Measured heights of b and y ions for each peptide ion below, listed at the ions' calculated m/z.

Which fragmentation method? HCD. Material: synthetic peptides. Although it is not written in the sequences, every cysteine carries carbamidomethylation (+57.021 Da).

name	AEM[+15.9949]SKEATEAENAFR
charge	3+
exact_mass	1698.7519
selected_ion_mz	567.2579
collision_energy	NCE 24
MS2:
993.42 (28) (b_9)
937.44 (14) (y_8)
864.38 (46) (b_8)
836.39 (50) (y_7)
763.33 (28) (b_7)
763.33 (28) (b_14²⁺)
750.34 (98) (y_13²⁺)
707.35 (97) (y_6)
676.83 (29) (y_12²⁺)
636.31 (100) (y_5)
633.31 (14) (y_11²⁺)
597.25 (13) (b_11²⁺)
532.73 (43) (b_10²⁺)
507.27 (96) (y_4)
497.21 (61) (b_9²⁺)
469.22 (19) (y_8²⁺)
432.69 (33) (b_8²⁺)
418.70 (12) (y_7²⁺)
393.22 (39) (y_3)
382.17 (16) (b_7²⁺)
354.18 (34) (y_6²⁺)
348.12 (14) (b_3)
322.19 (33) (y_2)
201.09 (78) (b_2)
175.12 (22) (y_1)

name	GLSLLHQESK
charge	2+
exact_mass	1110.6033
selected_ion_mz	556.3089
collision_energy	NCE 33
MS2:
941.51 (75) (y_8)
878.47 (22) (b_8)
854.47 (22) (y_7)
749.43 (10) (b_7)
741.39 (82) (y_6)
628.30 (100) (y_5)
621.37 (14) (b_6)
527.80 (8) (y_9²⁺)
491.25 (44) (y_4)
483.26 (5) (b_9²⁺)
471.26 (82) (y_8²⁺)
427.74 (18) (y_7²⁺)
371.23 (10) (b_4)
371.20 (7) (y_6²⁺)
363.19 (16) (y_3)
314.66 (7) (y_5²⁺)
258.14 (60) (b_3)
234.14 (68) (y_2)
171.11 (69) (b_2)
147.11 (53) (y_1)

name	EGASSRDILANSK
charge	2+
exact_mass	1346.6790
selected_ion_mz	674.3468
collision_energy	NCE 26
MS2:
1201.58 (37) (b_12)
1114.55 (66) (b_11)
1000.51 (85) (b_10)
929.47 (65) (b_9)
816.38 (35) (b_8)
703.30 (38) (b_7)
645.39 (29) (y_6)
609.83 (100) (y_12²⁺)
601.29 (18) (b_12²⁺)
588.27 (5) (b_6)
581.31 (8) (y_11²⁺)
557.78 (8) (b_11²⁺)
545.80 (8) (y_10²⁺)
532.31 (15) (y_5)
500.76 (7) (b_10²⁺)
419.22 (57) (y_4)
348.19 (57) (y_3)
234.14 (75) (y_2)
187.07 (5) (b_2)
147.11 (43) (y_1)

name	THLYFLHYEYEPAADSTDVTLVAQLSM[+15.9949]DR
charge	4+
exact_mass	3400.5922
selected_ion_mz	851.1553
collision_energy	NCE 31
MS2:
1496.68 (17) (b_11)
1367.64 (12) (b_10)
1204.58 (13) (b_9)
1077.48 (11) (b_18²⁺)
1048.55 (24) (y_9)
935.46 (62) (y_8)
925.92 (28) (b_15²⁺)
868.41 (28) (b_14²⁺)
836.39 (100) (y_7)
833.90 (30) (y_15²⁺)
832.89 (14) (b_13²⁺)
797.37 (16) (b_12²⁺)
765.36 (35) (y_6)
748.85 (80) (b_11²⁺)
637.30 (29) (y_5)
524.21 (59) (y_4)
352.20 (13) (b_3)
239.11 (39) (b_2)
175.12 (34) (y_1)

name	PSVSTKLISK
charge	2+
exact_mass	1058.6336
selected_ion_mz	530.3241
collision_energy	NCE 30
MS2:
962.59 (83) (y_9)
913.54 (12) (b_9)
875.56 (67) (y_8)
826.50 (24) (b_8)
776.49 (100) (y_7)
713.42 (19) (b_7)
689.46 (23) (y_6)
600.34 (12) (b_6)
588.41 (13) (y_5)
481.80 (49) (y_9²⁺)
472.24 (1) (b_5)
460.31 (15) (y_4)
438.28 (24) (y_8²⁺)
413.76 (2) (b_8²⁺)
388.75 (7) (y_7²⁺)
371.19 (7) (b_4)
357.21 (1) (b_7²⁺)
347.23 (11) (y_3)
284.16 (20) (b_3)
234.14 (53) (y_2)
185.09 (73) (b_2)
147.11 (25) (y_1)

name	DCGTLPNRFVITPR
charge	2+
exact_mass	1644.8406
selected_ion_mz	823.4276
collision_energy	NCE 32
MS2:
1374.68 (7) (b_12)
1273.64 (2) (b_11)
765.91 (100) (y_13²⁺)
685.90 (2) (y_12²⁺)
434.13 (6) (b_4)
373.22 (3) (y_3)
276.06 (2) (b_2)
272.17 (7) (y_2)
175.12 (3) (y_1)

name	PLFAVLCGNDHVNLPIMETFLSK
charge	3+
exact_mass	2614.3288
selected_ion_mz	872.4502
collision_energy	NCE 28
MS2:
1292.69 (16) (y_11)
1259.65 (10) (y_22²⁺)
1129.57 (22) (y_20²⁺)
1094.05 (27) (y_19²⁺)
1065.56 (59) (y_9)
1044.52 (47) (y_18²⁺)
987.97 (30) (y_17²⁺)
855.43 (12) (y_7)
775.89 (17) (b_14²⁺)
764.91 (8) (y_13²⁺)
719.35 (20) (b_13²⁺)
641.40 (17) (b_6)
612.80 (12) (b_11²⁺)
595.34 (7) (y_5)
528.32 (45) (b_5)
494.30 (7) (y_4)
429.25 (58) (b_4)
358.21 (43) (b_3)
347.23 (6) (y_3)
234.14 (12) (y_2)
211.14 (100) (b_2)
147.11 (7) (y_1)

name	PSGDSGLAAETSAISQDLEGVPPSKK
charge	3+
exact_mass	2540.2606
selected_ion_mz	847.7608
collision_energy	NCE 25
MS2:
1587.71 (3) (b_17)
1397.76 (3) (y_13)
1344.63 (2) (b_15)
1284.68 (14) (y_12)
1257.60 (10) (b_14)
1222.61 (16) (y_25²⁺)
1197.65 (5) (y_11)
1179.10 (16) (y_24²⁺)
1150.58 (3) (y_23²⁺)
1144.51 (10) (b_13)
1093.07 (11) (y_22²⁺)
1073.47 (4) (b_12)
1069.59 (7) (y_10)
1049.55 (9) (y_21²⁺)
1021.04 (4) (y_20²⁺)
986.44 (5) (b_11)
964.50 (19) (y_19²⁺)
954.56 (6) (y_9)
928.98 (12) (y_18²⁺)
893.47 (4) (y_17²⁺)
885.39 (12) (b_10)
841.48 (10) (y_8)
828.94 (5) (y_16²⁺)
778.42 (3) (y_15²⁺)
756.35 (10) (b_9)
734.90 (2) (y_14²⁺)
712.44 (15) (y_7)
699.39 (4) (y_13²⁺)
685.32 (11) (b_8)
655.41 (3) (y_6)
642.84 (10) (y_12²⁺)
614.28 (15) (b_7)
599.33 (3) (y_11²⁺)
556.35 (100) (y_5)
535.30 (1) (y_10²⁺)
501.19 (2) (b_6)
477.78 (5) (y_9²⁺)
459.29 (5) (y_4)
444.17 (5) (b_5)
362.24 (2) (y_3)
357.14 (24) (b_4)
278.68 (2) (y_5²⁺)
275.21 (3) (y_2)
242.11 (4) (b_3)
185.09 (16) (b_2)
147.11 (5) (y_1)

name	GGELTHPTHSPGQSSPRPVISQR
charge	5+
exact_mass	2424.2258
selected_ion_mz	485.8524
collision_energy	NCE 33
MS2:
915.98 (13) (y_17²⁺)
867.46 (8) (y_16²⁺)
816.93 (7) (y_15²⁺)
748.40 (34) (y_14²⁺)
704.89 (100) (y_13²⁺)
699.41 (15) (y_6)
690.36 (6) (y_19³⁺)
656.68 (6) (y_18³⁺)
656.36 (60) (y_12²⁺)
650.31 (6) (b_13²⁺)
627.85 (21) (y_11²⁺)
610.99 (36) (y_17³⁺)
595.28 (7) (b_6)
578.64 (5) (y_16³⁺)
563.82 (82) (y_10²⁺)
557.77 (4) (b_11²⁺)
544.96 (13) (y_15³⁺)
520.30 (22) (y_9²⁺)
509.24 (6) (b_10²⁺)
503.29 (6) (y_4)
499.27 (9) (y_14³⁺)
476.79 (69) (y_8²⁺)
470.26 (46) (y_13³⁺)
465.73 (4) (b_9²⁺)
458.22 (6) (b_5)
390.21 (28) (y_3)
357.18 (5) (b_4)
350.21 (3) (y_6²⁺)
244.09 (16) (b_3)
175.12 (20) (y_1)
115.05 (29) (b_2)